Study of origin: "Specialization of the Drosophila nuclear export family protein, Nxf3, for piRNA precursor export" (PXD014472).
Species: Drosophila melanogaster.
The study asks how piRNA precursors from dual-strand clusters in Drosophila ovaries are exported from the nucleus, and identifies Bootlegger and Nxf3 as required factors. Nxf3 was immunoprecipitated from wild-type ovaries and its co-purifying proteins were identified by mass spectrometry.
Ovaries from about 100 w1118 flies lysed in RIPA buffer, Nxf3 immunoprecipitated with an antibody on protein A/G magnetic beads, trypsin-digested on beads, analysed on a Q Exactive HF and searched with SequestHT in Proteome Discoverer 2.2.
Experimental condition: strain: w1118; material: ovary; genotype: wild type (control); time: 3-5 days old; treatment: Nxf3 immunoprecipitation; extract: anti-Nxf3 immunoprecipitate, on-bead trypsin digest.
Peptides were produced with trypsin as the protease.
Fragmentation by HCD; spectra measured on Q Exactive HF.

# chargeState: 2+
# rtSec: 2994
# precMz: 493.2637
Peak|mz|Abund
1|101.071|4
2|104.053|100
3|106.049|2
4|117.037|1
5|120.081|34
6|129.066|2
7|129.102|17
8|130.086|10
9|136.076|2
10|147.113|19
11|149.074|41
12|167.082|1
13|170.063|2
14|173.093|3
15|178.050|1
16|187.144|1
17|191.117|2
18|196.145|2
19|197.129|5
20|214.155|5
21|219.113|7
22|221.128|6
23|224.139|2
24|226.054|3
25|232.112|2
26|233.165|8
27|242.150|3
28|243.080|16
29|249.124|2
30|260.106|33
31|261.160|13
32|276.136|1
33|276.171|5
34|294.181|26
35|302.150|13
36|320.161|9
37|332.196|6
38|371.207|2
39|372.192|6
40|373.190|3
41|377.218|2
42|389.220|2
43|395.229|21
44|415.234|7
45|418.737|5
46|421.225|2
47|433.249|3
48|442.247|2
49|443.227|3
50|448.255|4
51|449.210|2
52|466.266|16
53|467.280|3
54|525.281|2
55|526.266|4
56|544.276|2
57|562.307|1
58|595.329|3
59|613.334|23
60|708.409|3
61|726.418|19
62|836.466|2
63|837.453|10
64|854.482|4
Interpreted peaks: y1 (147.113), y2 (294.181), y3 (395.229), y4 (466.266), y5 (613.334), y6 (726.418), y7 (854.482), b2 (260.106), b3 (373.190), y1-H2O (129.102), y1-NH3 (130.086), y2-H2O (276.171), y3-H2O (377.218), y4-H2O (448.255), y5-H2O (595.329), y6-H2O (708.409), y7-H2O (836.466), y7-NH3 (837.453), y7-H2O++ (418.737), b2-NH3 (243.080), a2 (232.112), int(AT) (173.093), int(FA-CO) (191.117), int(QI-CO) (214.155), int(FA) (219.113), int(TF-CO) (221.128), int(IF-CO) (233.165), int(QI) (242.150), int(TF) (249.124), int(IF) (261.160), int(FAT-H2O) (302.150), int(FAT) (320.161), int(IFA) (332.196), int(QIF) (389.220), imm. Q (101.071), imm. M (104.053), imm. F (120.081)
Top candidate: MQIFATFK
Confidence in the match: near certain
Other possibilities: none
Molecular formula: C47H72N10O11S
Theoretical neutral mass: 984.5103 Da
Explained intensity: 81%
Bond coverage: 7 of 7
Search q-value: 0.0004
Organism: Drosophila melanogaster
Precursor neutral mass: 984.513 Da
Order not shown by the fragments: none